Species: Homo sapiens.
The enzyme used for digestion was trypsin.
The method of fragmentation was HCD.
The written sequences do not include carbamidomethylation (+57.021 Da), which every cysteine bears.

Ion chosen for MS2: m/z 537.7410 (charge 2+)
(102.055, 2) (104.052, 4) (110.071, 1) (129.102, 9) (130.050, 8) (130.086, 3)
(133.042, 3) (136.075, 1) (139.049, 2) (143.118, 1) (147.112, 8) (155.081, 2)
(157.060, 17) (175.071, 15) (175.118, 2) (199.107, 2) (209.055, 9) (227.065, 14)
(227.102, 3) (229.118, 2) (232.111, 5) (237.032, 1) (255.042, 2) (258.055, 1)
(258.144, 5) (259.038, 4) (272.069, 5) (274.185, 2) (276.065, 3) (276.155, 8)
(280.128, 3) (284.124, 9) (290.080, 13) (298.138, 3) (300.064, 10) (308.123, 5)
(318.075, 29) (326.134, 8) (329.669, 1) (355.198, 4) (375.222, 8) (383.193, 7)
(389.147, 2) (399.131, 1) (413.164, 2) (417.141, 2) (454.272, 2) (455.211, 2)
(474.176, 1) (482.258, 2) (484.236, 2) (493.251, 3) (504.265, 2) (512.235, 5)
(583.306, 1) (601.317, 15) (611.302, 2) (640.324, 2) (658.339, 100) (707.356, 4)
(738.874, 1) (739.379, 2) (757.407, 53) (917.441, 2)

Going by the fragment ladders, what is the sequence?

In neutral form, the 2+ precursor at m/z 537.7410 has a mass of 1073.467 Da.

Take water plus a proton (19.018) as the start and read the y series from the C-terminus:
y1 147.112: +128.094 = K
y2 276.155: +129.043 = E
y3 375.222: +99.067 = V
y4 504.265: +129.043 = E
y5 601.317: +97.052 = P
y6 658.339: +57.022 = G
y7 757.407: +99.068 = V
y8 917.441: +160.034 = C(+57.02)
From the last y ion up to MH+: 157.03 = D with the terminal +42.01

b ladder from the N-terminus, baseline proton = 1.007:
b? 318.075: +317.068 = unidentified residues
b? 417.141: +99.066 = V

(ac)-DCVGPEVEK is the matched peptide, and its calculated mass is 1073.470 Da.

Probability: 99%
Fragment ions: [(658.34, "y6"), (757.41, "y7"), (318.08, "b2"), (601.32, "y5"), (290.08, "a2"), (300.06, "b2-H2O"), (129.10, "y1-H2O"), (284.12, "internal-GPE"), (276.16, "y2"), (130.05, "a1"), (375.22, "y3"), (147.11, "y1"), (383.19, "internal-VGPE"), (258.14, "y2-H2O"), (130.09, "y1-NH3"), (227.10, "internal-PE"), (133.04, "imm. C(cam)"), (917.44, "y8"), (102.06, "imm. E"), (455.21, "internal-PEVE"), (155.08, "internal-GP"), (417.14, "b3"), (199.11, "internal-PE-CO"), (640.32, "y6-H2O"), (229.12, "internal-EV"), (389.15, "a3"), (504.27, "y4"), (583.31, "y5-H2O"), (399.13, "b3-H2O")]